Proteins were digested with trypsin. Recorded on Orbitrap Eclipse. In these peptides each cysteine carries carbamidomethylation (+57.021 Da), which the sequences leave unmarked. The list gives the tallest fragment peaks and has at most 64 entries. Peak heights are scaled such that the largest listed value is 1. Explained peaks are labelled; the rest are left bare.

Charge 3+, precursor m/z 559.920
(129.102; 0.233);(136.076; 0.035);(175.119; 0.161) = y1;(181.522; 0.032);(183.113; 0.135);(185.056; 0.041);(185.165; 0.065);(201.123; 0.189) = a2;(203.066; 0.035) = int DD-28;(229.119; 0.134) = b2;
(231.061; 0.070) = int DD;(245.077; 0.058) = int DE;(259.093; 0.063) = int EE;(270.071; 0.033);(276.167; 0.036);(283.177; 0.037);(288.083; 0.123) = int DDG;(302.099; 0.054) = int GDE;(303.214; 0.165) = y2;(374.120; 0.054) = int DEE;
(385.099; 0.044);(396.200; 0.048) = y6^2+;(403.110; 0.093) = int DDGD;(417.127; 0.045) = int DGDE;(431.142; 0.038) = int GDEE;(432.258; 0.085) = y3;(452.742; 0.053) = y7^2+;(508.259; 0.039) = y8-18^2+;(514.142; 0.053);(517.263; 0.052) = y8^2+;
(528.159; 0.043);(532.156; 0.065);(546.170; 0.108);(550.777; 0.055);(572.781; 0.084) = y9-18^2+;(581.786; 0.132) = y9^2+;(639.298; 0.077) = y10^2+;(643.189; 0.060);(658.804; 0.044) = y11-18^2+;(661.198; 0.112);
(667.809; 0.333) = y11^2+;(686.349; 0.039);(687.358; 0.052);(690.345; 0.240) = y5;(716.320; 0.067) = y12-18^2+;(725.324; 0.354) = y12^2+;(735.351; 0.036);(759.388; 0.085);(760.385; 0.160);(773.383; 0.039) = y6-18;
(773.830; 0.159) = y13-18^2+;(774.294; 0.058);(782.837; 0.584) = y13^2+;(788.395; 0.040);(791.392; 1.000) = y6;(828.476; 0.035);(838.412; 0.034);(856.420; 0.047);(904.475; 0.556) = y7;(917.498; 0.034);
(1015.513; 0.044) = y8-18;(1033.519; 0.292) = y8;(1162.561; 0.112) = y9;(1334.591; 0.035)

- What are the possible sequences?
  IDDGDEEITEEEKR 0.99

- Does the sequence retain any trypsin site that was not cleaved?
  Uncut after K13; total 1.